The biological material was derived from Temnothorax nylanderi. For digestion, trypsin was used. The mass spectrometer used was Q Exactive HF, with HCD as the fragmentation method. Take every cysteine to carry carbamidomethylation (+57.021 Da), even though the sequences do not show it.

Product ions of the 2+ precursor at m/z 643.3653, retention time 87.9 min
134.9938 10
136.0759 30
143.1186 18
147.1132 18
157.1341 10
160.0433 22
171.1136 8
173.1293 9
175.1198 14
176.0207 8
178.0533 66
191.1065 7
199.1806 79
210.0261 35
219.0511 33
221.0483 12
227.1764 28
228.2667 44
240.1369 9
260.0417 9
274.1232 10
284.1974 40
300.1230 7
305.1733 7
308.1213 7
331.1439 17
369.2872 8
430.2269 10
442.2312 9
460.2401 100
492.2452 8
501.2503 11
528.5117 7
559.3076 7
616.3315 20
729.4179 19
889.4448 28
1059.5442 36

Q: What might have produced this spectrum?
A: IIGICLGVPSEK, secure, 99%

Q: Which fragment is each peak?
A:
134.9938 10 ?
136.0759 30 ?
143.1186 18 IG-CO internal
147.1132 18 y1
157.1341 10 ?
160.0433 22 ?
171.1136 8 IG internal
173.1293 9 ?
175.1198 14 ?
176.0207 8 ?
178.0533 66 ?
191.1065 7 ?
199.1806 79 a2
210.0261 35 ?
219.0511 33 ?
221.0483 12 ?
227.1764 28 b2
228.2667 44 ?
240.1369 9 ?
260.0417 9 ?
274.1232 10 IC internal
284.1974 40 b3
300.1230 7 ?
305.1733 7 ?
308.1213 7 ?
331.1439 17 GIC internal
369.2872 8 ?
430.2269 10 ?
442.2312 9 y4-H2O
460.2401 100 y4
492.2452 8 ?
501.2503 11 ?
528.5117 7 ?
559.3076 7 y5
616.3315 20 y6
729.4179 19 y7
889.4448 28 y8
1059.5442 36 y10

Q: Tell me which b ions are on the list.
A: b2 and b3.